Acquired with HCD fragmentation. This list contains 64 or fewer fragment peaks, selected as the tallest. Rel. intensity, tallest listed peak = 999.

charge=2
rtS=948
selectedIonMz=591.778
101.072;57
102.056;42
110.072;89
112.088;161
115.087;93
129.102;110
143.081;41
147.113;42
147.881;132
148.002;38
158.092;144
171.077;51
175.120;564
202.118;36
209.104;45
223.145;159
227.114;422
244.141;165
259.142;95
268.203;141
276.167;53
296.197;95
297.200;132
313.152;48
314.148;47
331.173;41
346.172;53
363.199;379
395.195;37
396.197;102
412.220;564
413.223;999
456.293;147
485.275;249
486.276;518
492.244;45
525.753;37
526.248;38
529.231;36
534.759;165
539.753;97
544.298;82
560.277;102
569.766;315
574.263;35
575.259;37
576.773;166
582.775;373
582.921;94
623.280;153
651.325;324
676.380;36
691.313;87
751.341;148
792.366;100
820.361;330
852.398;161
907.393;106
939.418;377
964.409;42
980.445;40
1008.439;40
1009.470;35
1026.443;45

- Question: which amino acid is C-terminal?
  Arginine [R].

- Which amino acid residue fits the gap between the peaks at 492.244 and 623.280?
  Observed difference: 131.036. Matching residue: methionine (M). Residue mass: 131.040.

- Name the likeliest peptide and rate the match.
  SRSTQMESTR
Confidence: very high, 99%

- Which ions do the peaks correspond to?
  y1 (175.120), b2-NH3 (227.114), y3 (363.199), y8 (939.418), p-H2O++ (582.775), b7 (820.361), b2 (244.141), y7 (852.398), Imm-R-NH3 (112.088), y5 (623.280), y6 (751.341), y1-NH3 (158.092), b8 (907.393), b5 (560.277), a7 (792.366), y9-NH3++ (539.753), y2-NH3 (259.142), b6 (691.313), Imm-Q (101.072), y2 (276.167), y3-NH3 (346.172), b3-NH3 (314.148), y4 (492.244), Imm-E (102.056), b3 (331.173), b9 (1008.439), a9 (980.445)